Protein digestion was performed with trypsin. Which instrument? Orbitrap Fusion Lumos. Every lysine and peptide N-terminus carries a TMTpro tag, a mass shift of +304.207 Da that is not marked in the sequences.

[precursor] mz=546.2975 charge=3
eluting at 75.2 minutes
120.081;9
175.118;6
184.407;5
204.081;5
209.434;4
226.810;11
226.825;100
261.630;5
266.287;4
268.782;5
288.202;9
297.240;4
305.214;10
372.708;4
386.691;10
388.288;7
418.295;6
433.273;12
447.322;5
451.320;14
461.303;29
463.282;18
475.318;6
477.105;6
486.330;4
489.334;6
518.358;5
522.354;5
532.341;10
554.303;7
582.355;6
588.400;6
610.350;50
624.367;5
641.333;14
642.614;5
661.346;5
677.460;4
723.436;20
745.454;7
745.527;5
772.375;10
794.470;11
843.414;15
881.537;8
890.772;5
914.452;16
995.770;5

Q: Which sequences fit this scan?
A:
  SAFLAAMSHEIR [near certain]

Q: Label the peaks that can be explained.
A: 175.12 [y1 +R] | 288.20 [y2 +I] | 554.30 [y4 +HE] | 641.33 [y5 +S] | 772.38 [y6 +M] | 386.69 [y6^2] | 843.41 [y7 +A] | 914.45 [y8 +A] | 463.28 [b2 +SA] | 610.35 [b3 +F] | 723.44 [b4 +L] | 794.47 [b5 +A] | 582.36 [a3] | 120.08 [F immonium] | 305.21 [tag ion]

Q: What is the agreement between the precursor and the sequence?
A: m/z calculated: 546.2982. Resulting error: -1.3 ppm.

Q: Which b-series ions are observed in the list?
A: b2, b3, b4 and b5.

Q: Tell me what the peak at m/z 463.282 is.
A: The peak at m/z 463.282 belongs to b2, i.e. the first 2 residues (SA), charge 1+.